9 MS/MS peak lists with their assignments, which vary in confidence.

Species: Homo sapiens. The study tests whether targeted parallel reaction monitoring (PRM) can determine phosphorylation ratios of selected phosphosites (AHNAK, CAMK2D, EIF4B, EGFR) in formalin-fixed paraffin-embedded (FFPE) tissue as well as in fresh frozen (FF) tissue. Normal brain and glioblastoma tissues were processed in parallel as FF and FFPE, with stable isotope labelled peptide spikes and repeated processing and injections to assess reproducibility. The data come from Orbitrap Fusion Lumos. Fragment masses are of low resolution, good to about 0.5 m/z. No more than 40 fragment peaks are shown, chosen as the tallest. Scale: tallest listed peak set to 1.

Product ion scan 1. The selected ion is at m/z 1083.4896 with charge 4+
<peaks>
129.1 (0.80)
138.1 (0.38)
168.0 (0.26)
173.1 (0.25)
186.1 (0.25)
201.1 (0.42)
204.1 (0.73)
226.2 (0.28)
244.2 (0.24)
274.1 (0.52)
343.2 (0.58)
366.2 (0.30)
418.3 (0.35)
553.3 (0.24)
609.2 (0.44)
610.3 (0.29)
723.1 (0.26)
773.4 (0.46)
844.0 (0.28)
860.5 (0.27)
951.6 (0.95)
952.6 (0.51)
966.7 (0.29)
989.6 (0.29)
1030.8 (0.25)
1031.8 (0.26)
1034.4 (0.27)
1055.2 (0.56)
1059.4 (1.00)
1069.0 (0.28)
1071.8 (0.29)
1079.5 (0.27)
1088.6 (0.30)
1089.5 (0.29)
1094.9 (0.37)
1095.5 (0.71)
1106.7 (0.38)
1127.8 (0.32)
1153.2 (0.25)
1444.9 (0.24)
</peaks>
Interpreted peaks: -
Matches: unidentified

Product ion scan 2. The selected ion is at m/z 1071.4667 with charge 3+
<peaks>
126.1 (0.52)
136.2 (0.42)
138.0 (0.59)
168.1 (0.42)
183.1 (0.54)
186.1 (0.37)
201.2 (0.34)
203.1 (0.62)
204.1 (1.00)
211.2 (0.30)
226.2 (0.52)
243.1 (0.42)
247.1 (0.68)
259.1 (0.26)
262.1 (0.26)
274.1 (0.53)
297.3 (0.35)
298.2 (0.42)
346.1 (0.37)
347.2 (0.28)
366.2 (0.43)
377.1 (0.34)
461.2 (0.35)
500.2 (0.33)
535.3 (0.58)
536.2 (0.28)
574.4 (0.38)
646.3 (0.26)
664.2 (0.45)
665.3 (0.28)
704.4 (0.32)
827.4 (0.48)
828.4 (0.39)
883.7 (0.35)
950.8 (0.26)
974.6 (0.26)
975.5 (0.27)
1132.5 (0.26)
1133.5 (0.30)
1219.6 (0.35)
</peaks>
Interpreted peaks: -
Matches: none found

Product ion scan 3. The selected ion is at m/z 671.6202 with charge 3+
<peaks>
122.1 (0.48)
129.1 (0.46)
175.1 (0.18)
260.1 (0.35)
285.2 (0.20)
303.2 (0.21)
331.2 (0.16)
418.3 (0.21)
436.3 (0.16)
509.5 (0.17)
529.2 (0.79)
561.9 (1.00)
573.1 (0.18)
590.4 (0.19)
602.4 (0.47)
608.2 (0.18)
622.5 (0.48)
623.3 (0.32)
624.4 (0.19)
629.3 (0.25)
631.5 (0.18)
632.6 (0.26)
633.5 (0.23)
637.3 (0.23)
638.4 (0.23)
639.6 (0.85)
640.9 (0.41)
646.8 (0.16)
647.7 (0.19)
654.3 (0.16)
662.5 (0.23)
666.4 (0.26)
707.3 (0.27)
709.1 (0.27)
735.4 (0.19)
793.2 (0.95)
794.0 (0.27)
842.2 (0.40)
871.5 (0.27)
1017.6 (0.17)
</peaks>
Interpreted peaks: -
Matches: no peptide assigned

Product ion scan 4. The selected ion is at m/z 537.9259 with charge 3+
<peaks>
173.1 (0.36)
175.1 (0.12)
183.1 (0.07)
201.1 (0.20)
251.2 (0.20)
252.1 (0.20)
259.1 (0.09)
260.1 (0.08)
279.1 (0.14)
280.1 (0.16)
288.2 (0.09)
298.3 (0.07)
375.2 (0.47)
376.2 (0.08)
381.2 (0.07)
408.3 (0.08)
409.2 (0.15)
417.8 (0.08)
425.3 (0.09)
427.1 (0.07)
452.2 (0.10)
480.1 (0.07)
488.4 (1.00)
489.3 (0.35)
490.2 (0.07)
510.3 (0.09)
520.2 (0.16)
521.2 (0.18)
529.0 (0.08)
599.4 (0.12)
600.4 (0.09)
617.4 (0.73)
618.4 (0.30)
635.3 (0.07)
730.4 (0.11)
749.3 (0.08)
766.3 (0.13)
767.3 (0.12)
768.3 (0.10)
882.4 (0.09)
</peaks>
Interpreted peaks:
175.1: y1 +R
288.2: y2 +L
375.2: y3 +S
488.4: y4 +L
617.4: y5 +E
730.4: y6 +L
480.1: y8(2+) +DN
201.1: b2 +SL
882.4: b8
599.4: y5-18
183.1: b2-18
635.3: b6-18
173.1: a2
427.1: a4
376.2: y3 isotope
489.3: y4 isotope
618.4: y5 isotope
Matches:
  SLSS(ph)PTDNLELSLR (70%)
  SLS(ph)SPTDNLELSLR (25%)
The peaks do not settle the modification site.

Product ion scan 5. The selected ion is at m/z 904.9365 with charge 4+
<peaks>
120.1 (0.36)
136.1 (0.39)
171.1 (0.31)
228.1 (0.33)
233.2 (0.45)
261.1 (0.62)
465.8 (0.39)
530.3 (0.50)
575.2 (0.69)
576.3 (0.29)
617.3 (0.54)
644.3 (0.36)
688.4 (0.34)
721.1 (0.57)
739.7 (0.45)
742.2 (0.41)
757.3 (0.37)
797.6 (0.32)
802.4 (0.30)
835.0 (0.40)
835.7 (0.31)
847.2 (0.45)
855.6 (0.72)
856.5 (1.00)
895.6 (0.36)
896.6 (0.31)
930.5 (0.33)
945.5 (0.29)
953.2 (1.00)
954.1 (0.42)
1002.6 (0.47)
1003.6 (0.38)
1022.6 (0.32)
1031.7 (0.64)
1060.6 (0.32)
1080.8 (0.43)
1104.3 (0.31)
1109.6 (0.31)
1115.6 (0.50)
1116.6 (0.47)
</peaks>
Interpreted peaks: -
Matches: unknown

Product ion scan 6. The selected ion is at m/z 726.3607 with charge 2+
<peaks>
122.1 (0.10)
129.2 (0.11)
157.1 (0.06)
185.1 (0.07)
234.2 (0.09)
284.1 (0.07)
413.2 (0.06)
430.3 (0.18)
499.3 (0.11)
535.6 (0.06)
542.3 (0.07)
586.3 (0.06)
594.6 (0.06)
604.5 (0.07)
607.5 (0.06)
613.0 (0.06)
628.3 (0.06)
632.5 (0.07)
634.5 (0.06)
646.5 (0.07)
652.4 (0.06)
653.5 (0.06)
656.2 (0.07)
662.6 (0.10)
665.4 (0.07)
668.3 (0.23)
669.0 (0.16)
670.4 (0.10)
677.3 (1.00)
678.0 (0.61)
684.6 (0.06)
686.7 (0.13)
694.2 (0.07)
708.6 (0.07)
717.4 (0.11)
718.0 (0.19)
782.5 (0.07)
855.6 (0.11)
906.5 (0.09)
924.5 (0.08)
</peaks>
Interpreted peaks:
234.2: y2 +SK
430.3: y4 +PV
782.5: y7 +GKS(ph)
185.1: b2 +SP
284.1: b3 +V
542.3: b5 +EE
670.4: b6 +K
855.6: b8 +GK
129.2: y1-18
499.3: y5-98
684.6: y7-98
652.4: b6-18
924.5: b9-98
604.5: b12-98(2+)
157.1: a2
677.3: prec-98(2+)
717.4: prec-18(2+)
Matches:
  SPVEEKGKS(ph)PVSK (99%)

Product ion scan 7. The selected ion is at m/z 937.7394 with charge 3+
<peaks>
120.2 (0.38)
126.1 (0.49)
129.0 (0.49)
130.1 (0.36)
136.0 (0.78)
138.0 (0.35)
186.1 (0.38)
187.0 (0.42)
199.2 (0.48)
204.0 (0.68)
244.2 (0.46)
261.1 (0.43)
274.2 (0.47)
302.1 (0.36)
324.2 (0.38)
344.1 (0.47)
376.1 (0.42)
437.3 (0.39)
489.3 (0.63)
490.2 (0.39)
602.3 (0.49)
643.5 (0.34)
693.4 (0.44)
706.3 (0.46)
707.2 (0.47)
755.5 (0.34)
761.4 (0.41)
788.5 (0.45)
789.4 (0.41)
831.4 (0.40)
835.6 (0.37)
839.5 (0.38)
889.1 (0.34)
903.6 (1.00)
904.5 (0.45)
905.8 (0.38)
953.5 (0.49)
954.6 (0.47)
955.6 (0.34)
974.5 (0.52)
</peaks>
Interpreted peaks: -
Matches: unassigned

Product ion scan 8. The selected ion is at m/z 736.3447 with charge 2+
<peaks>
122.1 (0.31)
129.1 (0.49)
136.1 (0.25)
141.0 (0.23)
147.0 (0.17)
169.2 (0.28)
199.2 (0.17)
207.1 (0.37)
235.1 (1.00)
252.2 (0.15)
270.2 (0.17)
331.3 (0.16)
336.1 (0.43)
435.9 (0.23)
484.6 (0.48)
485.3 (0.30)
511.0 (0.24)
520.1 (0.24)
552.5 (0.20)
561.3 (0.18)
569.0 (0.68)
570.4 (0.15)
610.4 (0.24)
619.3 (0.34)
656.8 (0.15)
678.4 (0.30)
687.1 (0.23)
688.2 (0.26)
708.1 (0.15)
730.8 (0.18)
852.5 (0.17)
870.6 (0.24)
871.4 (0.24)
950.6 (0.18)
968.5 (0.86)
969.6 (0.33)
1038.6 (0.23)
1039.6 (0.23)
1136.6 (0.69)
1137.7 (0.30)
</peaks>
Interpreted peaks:
147.0: y1 +K
331.3: y3 +PS
871.4: y8
968.5: y9 +P
484.6: y9(2+)
1136.6: y11 +PA
569.0: y11(2+)
619.3: y12(2+) +T
235.1: b2 +YA
336.1: b3 +T
688.2: b7
129.1: y1-18
1038.6: y11-98
570.4: y12-98(2+)
610.4: y12-18(2+)
207.1: a2
520.1: y11-98(2+) or y10(2+)
870.6: y9-98 or b9-17
969.6: y9 isotope
1137.7: y11 isotope
Matches:
  YATPAPSAKSS(ph)PSK (60%)
  YATPAPSAKS(ph)SPSK (30%)
The peaks do not settle the modification site.

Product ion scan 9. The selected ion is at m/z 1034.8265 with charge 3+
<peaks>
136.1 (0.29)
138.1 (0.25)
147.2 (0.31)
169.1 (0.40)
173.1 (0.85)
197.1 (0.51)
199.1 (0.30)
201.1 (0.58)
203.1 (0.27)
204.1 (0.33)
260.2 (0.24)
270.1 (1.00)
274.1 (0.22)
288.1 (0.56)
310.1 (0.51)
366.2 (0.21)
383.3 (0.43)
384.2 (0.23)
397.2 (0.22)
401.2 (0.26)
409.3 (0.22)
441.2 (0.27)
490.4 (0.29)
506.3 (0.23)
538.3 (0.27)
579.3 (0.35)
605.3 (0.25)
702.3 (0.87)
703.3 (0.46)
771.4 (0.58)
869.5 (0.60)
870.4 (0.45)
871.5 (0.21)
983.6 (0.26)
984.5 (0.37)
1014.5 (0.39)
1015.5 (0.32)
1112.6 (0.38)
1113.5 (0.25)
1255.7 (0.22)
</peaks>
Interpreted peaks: -
Matches: no confident match